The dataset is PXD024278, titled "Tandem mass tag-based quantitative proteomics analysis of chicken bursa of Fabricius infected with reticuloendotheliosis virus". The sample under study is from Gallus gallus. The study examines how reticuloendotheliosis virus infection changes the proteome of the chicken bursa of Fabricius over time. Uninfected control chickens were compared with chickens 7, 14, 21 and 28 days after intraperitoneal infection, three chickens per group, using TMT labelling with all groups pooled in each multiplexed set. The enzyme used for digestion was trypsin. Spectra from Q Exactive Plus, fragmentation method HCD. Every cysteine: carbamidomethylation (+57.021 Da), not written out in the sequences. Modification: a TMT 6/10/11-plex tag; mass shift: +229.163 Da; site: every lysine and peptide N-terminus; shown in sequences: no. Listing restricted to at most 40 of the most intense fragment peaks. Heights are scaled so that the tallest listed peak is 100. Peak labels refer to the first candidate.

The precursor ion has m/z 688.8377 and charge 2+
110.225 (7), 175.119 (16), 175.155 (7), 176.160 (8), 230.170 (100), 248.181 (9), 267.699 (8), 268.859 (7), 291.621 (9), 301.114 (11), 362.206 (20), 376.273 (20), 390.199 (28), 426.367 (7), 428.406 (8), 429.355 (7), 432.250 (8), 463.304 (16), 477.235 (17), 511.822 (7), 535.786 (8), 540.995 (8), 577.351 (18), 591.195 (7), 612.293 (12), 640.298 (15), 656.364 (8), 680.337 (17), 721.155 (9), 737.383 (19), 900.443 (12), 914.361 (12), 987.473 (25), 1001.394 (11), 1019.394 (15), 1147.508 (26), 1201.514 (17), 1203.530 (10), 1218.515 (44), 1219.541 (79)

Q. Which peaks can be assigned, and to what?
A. 230.170: whole tag, 362.206: a1, 376.273: y1, 390.199: b1, 463.304: y2, 477.235: b2, 577.351: y3, 612.293: a3, 640.298: b3, 680.337: precursor-NH3++, 737.383: y4, 900.443: y5, 914.361: b5, 987.473: y6, 1001.394: b6

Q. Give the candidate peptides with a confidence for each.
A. CSYCNSK
Est. probability: 99%

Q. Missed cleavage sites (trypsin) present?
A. It has none.

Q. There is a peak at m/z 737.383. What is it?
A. The signal at m/z 737.383 is annotated y4: the last 4 residues (CNSK), charge 1+.